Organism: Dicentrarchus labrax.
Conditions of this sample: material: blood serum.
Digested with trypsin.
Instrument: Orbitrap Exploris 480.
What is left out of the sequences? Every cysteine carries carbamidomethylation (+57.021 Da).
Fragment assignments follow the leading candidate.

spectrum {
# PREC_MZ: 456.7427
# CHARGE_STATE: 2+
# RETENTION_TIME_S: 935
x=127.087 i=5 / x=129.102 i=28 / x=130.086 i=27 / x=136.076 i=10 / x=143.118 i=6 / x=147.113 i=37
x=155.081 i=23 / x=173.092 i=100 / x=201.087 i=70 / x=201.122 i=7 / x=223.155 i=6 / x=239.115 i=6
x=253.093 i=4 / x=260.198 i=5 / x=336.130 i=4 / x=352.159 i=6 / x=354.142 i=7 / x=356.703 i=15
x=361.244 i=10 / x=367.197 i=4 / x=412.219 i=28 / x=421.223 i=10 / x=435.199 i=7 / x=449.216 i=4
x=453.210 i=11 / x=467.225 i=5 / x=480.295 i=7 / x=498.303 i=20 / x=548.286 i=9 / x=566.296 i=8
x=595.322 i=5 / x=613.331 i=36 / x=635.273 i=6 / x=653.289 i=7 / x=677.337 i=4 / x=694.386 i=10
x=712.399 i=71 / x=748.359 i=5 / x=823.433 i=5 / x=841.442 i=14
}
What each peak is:
147.113 y1 +K
260.198 y2 +L
361.244 y3 +T
498.303 y4 +H
613.331 y5 +D
712.399 y6 +V
356.703 y6^2
841.442 y7 +E
421.223 y7^2
201.087 b2 +AE
653.289 b6
129.102 y1-H2O
130.086 y1-NH3
480.295 y4-H2O
595.322 y5-H2O
694.386 y6-H2O
823.433 y7-H2O
412.219 y7-H2O^2
635.273 b6-H2O
748.359 b7-H2O
173.092 a2
239.115 int HT
253.093 int DH
336.130 int DHT-H2O
352.159 int VDH
354.142 int DHT
453.210 int VDHT
467.225 int DHTL
Sequence: AEVDHTLK (almost certain, 99%)
Monoisotopic mass: 911.4712 Da
Mass error: -0.4 ppm
Cleavages seen: 7 of 7